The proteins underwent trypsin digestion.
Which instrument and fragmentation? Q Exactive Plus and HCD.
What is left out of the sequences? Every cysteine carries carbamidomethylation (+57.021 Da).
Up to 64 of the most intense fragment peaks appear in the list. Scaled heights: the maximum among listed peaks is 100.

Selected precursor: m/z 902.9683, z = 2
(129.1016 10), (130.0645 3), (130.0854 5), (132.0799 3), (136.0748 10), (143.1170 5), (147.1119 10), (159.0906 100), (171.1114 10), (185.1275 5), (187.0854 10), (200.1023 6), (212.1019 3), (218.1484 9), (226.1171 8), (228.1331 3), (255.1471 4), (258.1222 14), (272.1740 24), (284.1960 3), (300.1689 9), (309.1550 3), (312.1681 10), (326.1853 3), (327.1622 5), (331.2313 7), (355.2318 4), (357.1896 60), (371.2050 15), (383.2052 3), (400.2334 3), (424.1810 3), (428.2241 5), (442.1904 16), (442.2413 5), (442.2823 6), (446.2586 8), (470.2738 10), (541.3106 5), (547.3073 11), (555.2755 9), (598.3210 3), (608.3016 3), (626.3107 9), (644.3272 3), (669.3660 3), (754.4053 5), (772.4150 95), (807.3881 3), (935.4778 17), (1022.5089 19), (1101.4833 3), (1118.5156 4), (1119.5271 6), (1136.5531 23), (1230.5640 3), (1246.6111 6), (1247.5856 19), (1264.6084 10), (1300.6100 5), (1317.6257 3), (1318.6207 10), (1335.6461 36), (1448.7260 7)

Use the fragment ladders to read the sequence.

The precursor sits at m/z 902.9683 with charge 2+, so the neutral mass is 1803.922 Da.

y ladder as read from the C-terminus, with water plus a proton (19.018) as the base:
y1 147.1119: +128.0941 = K
y2 218.1484: +71.0365 = A
y3 331.2313: +113.0829 = L/I
y4 446.2586: +115.0273 = D
y5 547.3073: +101.0487 = T
y7 772.4150: +225.1077 = a gap that may be P + Q (this step gives no order)
y8 935.4778: +163.0628 = Y
y9 1022.5089: +87.0311 = S
y10 1136.5531: +114.0442 = N
y11 1264.6084: +128.0553 = Q
y12 1335.6461: +71.0377 = A
y13 1448.7260: +113.0799 = L/I
From the final y ion to the full peptide (MH+): 356.20 = a gap, not read here

We read the b series from the N-terminus, starting from a proton (1.007):
b2 171.1114: +170.1041 = a gap that may be A + V, or G + L/I (this step gives no order)
b3 357.1896: +186.0782 = W
b4 470.2738: +113.0842 = L/I
b5 541.3106: +71.0368 = A
b6 669.3660: +128.0554 = Q

Combined: <gap 170.1041>WLAQNSY<gap 225.1077>TDLAK. These steps give only the mass of each gap. Read L as L or I.

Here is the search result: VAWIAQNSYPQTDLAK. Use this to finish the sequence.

Gap 170.1041 -> VA (170.106)
Gap 225.1077 -> PQ (225.111)
Total: 1803.916 Da calculated, 1803.922 Da from the precursor.

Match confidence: 99%
Assignments:
y(1)-H2O 129.1016
y(1)-NH3 130.0854
imm. Y 136.0748
a(2) 143.1170
y(1) 147.1119
imm. W 159.0906
b(2) 171.1114
internal IA 185.1275
internal AQ 200.1023
y(2) 218.1484
internal PQ 226.1171
internal AW 258.1222
internal WI-CO 272.1740
internal WI 300.1689
internal PQT-H2O 309.1550
internal PQT 327.1622
y(3) 331.2313
b(3) 357.1896
internal AWI 371.2050
internal PQTD 442.1904
internal AWIA 442.2413
y(4) 446.2586
b(4) 470.2738
b(5) 541.3106
y(5) 547.3073
internal PQTDL 555.2755
internal PQTDLA 626.3107
b(6) 669.3660
y(7)-H2O 754.4053
y(7) 772.4150
y(8) 935.4778
y(9) 1022.5089
y(10)-NH3 1119.5271
y(10) 1136.5531
y(11)-NH3 1247.5856
y(11) 1264.6084
y(12)-H2O 1317.6257
y(12)-NH3 1318.6207
y(12) 1335.6461
y(13) 1448.7260